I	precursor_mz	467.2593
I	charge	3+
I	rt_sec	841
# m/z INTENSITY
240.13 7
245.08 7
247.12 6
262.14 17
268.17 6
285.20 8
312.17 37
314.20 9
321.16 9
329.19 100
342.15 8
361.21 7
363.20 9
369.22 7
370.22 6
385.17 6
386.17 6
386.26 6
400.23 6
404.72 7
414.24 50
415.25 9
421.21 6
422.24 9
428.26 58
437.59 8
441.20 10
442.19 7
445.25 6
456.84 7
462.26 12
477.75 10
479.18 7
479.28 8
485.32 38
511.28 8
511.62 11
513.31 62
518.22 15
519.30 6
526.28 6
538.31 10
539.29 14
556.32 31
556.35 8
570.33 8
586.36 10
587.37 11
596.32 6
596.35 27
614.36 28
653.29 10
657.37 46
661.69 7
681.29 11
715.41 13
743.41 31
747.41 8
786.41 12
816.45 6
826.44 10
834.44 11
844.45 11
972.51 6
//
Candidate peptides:
#1 RGVTVTETQVPGR (secure, 99%)
Mods: none
Molecular formula: C58H102N20O20
Precursor mass error: -1.3 ppm
Peptide ends: one end was not made by the enzyme
Stretches of unproven order: R1-T4, P11-R13
Marked peaks: 329.19 y(3), 428.26 y(4), 556.32 y(5), 657.37 y(6), 786.41 y(7), 414.24 b(4), 513.31 b(5), 614.36 b(6), 743.41 b(7), 844.45 b(8), 972.51 b(9), 312.17 y(3)-NH3, 539.29 y(5)-NH3, 596.35 b(6)-H2O, 363.20 b(7)-H2O(2+), 826.44 b(8)-H2O, 477.75 b(9)-H2O(2+), 285.20 a(3), 485.32 a(5), 586.36 a(6), 715.41 a(7), 816.45 a(8)

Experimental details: Instrument: timsTOF Pro.